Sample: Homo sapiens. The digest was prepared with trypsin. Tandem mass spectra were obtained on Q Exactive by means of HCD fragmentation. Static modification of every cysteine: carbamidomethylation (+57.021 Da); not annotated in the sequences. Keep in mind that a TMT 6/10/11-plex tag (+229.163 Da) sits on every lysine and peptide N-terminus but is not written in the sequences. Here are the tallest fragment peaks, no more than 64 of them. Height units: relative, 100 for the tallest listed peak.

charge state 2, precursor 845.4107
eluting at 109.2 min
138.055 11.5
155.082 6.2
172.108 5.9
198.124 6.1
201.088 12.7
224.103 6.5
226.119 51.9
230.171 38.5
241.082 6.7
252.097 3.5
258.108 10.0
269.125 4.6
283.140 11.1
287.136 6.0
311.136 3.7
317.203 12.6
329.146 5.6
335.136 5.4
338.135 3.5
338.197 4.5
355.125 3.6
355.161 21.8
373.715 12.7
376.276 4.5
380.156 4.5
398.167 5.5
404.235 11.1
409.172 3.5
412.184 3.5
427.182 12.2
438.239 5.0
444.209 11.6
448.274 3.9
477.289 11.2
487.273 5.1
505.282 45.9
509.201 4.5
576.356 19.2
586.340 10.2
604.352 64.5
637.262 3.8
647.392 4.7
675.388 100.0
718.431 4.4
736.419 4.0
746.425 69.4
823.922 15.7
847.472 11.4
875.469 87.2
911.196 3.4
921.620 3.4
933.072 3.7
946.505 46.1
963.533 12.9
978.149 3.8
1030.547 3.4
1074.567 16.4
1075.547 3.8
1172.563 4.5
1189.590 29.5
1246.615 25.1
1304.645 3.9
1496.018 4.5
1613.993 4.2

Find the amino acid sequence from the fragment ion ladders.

The neutral mass calculated from the precursor m/z 845.4107 and charge 2+ is 1688.807 Da.

b ions in order from the N-terminus, measured from a proton (1.007):
b1 317.203: +316.196 = S with the terminal +229.16
b2 404.235: +87.032 = S
b3 505.282: +101.047 = T
b4 604.352: +99.070 = V
b5 675.388: +71.036 = A
b6 746.425: +71.037 = A
b7 875.469: +129.044 = E
b8 946.505: +71.036 = A
b9 1074.567: +128.062 = Q
b10 1189.590: +115.023 = D
b11 1246.615: +57.025 = G
Last b -> MH+ - H2O (whole peptide): 425.19 = a gap that this step does not resolve

That gives SSTVAAEAQDG[gap 425.19]; these steps do not settle the rest.

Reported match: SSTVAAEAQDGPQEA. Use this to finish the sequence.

425.19 Da is PQEA, whose residues add up to 425.191.
Total: 1688.806 Da calculated, 1688.807 Da from the precursor.

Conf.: 99%
Ions assigned:
ion	m/z
y4	444.209
b1	317.203
b2	404.235
b3	505.282
b4	604.352
b5	675.388
b6	746.425
b7	875.469
b8	946.505
b9	1074.567
b10	1189.590
b11	1246.615
y2-H2O	201.088
y3-H2O	329.146
y4-NH3	427.182
b3-H2O	487.273
b4-H2O	586.340
b10-NH3	1172.563
a3	477.289
a4	576.356
a5	647.392
a6	718.431
a7	847.472
int. GP	155.082
int. PQ-CO	198.124
int. PQ	226.119
int. QE	258.108
int. GPQ	283.140
int. PQE	355.161
int. QDGP	398.167
int. GPQE	412.184
tag ion	230.171